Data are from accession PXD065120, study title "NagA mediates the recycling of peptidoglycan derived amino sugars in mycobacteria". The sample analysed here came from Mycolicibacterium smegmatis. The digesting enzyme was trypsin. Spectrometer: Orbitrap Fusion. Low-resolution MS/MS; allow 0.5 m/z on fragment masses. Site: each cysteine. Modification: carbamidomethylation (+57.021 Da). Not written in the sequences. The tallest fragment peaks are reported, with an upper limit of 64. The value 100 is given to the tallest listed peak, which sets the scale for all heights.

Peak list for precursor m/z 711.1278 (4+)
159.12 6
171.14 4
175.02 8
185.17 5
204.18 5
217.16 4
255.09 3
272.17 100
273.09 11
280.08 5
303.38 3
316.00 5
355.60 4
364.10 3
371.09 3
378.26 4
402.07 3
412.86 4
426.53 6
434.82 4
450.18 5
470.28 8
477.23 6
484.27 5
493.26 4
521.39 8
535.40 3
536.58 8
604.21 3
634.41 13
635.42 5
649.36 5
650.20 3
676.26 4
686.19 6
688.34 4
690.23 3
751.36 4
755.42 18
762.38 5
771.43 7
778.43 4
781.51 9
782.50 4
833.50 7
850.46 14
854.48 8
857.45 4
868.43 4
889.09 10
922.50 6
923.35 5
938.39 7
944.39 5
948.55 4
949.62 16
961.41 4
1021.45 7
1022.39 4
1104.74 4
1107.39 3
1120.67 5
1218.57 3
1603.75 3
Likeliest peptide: VAAAHAIFSVVGDDLGVDHIVPSALDPR (0.98)
PTMs: none | Elemental formula: C127H201N35O39 | Mass error: +0.0 ppm | Share of listed intensity explained: 52% | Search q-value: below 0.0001 | Residues the ladder does not order: V1-A2, A3-H5, V10-D13, D14-G16, V17-I20, P22-D26
Fragment assignments: y2 272.17 | y7 755.42 | b10-H2O or y9-H2O 949.62 | b9-H2O 850.46 | b7 634.41 | b8 781.51 | y1 175.02 | b6 521.39 | y8 854.48 | b7 isotope 635.42 | b5 450.18 | b16++ 762.38 | b9 868.43 | a6 493.26 | b9++ 434.82 | b2 171.14 | y7++ 378.26 | b8 isotope 782.50 | y15 1603.75